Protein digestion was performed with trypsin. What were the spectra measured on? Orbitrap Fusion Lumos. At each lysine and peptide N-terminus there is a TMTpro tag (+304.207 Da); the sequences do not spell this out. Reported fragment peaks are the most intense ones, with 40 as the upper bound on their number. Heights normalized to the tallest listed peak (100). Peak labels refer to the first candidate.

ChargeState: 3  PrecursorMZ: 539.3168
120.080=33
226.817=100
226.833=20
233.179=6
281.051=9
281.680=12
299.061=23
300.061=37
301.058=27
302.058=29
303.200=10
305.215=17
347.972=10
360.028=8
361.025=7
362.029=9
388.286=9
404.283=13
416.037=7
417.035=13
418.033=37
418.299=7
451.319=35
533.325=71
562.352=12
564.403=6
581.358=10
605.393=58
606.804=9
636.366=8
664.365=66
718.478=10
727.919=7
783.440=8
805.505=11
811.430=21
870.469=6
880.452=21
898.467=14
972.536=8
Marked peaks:
| m/z | ion |
|---|---|
| 120.080 | F immonium |
| 303.200 | y3++ |
| 305.215 | intact tag |
| 404.283 | b1 |
| 451.319 | y1 |
| 533.325 | b2 |
| 605.393 | y3 |
| 636.366 | a3 |
| 664.365 | b3 |
| 718.478 | y4 |
| 783.440 | a4 |
| 805.505 | y5 |
| 811.430 | b4 |
| 870.469 | a5 |
| 880.452 | b5-H2O |
| 898.467 | b5 |
Putative peptide: VEMFSLAT[Dehydrated]K 90%
Modified residues: dehydration on T8 | Calculated mass: 1614.9300 Da | Taxon: Bdellovibrio bacteriovorus